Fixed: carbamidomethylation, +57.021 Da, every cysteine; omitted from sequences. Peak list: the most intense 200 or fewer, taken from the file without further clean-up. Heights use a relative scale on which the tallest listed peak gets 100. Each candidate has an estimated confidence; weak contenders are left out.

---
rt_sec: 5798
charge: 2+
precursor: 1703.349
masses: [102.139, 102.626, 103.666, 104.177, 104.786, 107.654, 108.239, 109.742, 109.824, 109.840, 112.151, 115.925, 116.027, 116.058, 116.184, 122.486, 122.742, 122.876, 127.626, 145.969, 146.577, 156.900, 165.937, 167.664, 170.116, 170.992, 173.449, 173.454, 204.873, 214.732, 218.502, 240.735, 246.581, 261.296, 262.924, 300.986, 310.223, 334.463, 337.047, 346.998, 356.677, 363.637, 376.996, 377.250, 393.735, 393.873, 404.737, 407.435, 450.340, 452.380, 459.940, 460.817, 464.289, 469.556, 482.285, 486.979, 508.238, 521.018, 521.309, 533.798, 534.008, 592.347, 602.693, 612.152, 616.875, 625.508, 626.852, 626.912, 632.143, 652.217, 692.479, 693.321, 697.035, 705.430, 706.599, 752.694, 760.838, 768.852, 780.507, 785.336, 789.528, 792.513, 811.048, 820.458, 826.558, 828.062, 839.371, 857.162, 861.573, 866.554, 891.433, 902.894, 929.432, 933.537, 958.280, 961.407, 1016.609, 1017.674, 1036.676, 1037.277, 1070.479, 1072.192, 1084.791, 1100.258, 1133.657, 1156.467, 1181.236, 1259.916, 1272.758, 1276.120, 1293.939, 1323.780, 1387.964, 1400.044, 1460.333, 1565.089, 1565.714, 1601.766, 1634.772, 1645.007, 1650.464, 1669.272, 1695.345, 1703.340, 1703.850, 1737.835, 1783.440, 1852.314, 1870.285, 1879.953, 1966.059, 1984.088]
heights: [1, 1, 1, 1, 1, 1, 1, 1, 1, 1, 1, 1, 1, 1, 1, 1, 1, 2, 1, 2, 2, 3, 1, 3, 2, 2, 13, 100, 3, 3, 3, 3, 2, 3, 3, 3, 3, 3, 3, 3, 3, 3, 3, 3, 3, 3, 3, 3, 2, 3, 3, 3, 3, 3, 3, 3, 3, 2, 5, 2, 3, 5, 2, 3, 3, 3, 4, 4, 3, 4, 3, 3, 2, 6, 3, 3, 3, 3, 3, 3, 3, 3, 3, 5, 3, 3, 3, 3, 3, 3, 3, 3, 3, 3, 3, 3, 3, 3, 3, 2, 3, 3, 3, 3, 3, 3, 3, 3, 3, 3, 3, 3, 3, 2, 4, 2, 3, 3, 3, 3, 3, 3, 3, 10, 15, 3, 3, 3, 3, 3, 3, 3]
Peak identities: 464.289 y4 | 521.309 y5 +G | 592.347 y6 +A | 705.430 y7 +L | 820.458 y8 +D | 933.537 y9 +I | 1133.657 y11 +SL | 508.238 b4 | 693.321 b6 +NA | 1703.340 p++ | 1703.850 p++ 13C
Interpretation: TDKYNAAGNAGIGYDGGMFGLQASLIDLAGFGLK
Estimated probability: 90%
Other contenders: none in contention
Molecular formula: C152H233N39O48S
Share of listed intensity explained: 13%
Backbone bonds with an ion: 9 of 33
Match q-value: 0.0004
Source protein: Outer membrane porin (SMUL_0627, A0AA86ALN7)
Position in protein: 271-304
Order taken from the database: T1-Y4, N5-A6, A7-A23, S24-L25, F31-K34

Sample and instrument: Organisms in this study: Sulfurospirillum multivorans and Sulfurospirillum cavolei NBRC 109482. Recorded for this sample: material: cells; extract: crude extract, short SDS gel cleanup. Enzyme used for proteolysis: trypsin. Note that the data were acquired on Orbitrap Fusion with HCD fragmentation.